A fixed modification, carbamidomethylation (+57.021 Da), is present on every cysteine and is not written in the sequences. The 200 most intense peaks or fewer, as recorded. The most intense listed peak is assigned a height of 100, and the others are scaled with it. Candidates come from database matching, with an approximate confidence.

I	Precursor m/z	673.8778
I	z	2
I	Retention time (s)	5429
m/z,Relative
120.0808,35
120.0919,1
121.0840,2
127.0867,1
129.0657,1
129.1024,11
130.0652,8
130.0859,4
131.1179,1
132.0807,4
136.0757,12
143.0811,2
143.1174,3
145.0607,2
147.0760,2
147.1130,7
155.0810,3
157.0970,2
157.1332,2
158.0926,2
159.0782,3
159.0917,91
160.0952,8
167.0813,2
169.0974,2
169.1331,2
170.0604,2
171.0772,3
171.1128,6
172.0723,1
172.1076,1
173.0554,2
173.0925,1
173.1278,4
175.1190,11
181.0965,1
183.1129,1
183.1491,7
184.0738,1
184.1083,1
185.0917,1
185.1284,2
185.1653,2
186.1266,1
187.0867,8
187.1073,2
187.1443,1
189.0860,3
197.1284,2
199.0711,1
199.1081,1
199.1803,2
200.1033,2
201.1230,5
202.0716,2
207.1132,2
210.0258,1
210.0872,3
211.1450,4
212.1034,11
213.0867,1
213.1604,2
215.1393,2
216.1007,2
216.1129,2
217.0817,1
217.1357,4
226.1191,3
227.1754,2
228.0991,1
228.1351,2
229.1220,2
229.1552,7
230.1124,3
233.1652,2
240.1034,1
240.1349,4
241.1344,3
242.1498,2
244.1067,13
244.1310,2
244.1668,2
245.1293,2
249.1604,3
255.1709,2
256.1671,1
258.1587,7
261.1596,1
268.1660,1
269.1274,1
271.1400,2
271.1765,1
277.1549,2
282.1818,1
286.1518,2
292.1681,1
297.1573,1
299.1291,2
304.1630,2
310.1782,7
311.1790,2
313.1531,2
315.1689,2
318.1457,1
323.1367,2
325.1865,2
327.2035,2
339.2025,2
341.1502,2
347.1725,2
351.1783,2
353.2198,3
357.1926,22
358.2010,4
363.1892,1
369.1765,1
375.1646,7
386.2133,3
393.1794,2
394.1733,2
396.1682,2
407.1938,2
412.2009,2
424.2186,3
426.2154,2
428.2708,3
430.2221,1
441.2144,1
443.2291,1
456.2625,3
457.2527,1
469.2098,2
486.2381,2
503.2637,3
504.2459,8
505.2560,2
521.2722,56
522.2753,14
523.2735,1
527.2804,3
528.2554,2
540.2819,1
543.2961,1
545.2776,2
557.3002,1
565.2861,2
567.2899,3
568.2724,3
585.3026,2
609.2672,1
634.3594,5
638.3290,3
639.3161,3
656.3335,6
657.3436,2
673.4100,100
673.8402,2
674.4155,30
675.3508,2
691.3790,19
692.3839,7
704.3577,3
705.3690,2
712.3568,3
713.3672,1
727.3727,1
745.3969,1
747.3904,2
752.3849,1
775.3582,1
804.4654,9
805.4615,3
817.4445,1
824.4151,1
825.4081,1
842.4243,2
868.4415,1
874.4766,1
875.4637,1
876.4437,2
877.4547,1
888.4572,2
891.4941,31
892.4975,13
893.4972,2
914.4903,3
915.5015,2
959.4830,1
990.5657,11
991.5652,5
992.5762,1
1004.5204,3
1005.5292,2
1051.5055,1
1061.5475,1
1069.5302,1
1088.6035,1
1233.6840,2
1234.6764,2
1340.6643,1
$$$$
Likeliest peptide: LGWVSIGLPNYK, 0.99
PTMs: none
Chemical formula: C65H99N15O16
Monoisotopic mass: 1345.7394 Da
Matched intensity: 47%
Cleavages seen: 10 of 11
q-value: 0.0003
Annotation: y1 (147.1130), y2 (310.1782), y3 (424.2186), y4 (521.2722), y5 (634.3594), y6 (691.3790), y7 (804.4654), y8 (891.4941), y9 (990.5657), b2 (171.1128), b3 (357.1926), b4 (456.2625), b5 (543.2961), y1-H2O (129.1024), y1-NH3 (130.0859), y2-H2O (292.1681), y3-NH3 (407.1938), y4-H2O (503.2637), y4-NH3 (504.2459), y8-NH3 (874.4766), a2 (143.1174), int(VS-H2O) (169.0974), int(SI-CO) (173.1278), int(SI-H2O) (183.1129), int(LP-CO) (183.1491), int(PN-CO) (184.1083), int(VS) (187.1073), int(SI) (201.1230), int(LP) (211.1450), int(PN) (212.1034), int(GW-CO) (216.1129), int(GW) (244.1067), int(GLP) (268.1660), int(LPN) (325.1865), int(PNY) (375.1646), Imm-Y (136.0757), Imm-W (159.0917), Imm-W M+1 (160.0952), y2 M+1 (311.1790), y4 M+1 (522.2753), y4 M+2 (523.2735), y6 M+1 (692.3839), y7 M+1 (805.4615), y8 M+1 (892.4975), y8 M+2 (893.4972), y9 M+1 (991.5652), y9 M+2 (992.5762)

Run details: Species of origin: Sporothrix sp. Digestion enzyme: trypsin. Tandem mass spectra were obtained on Orbitrap Exploris 480 by means of HCD fragmentation.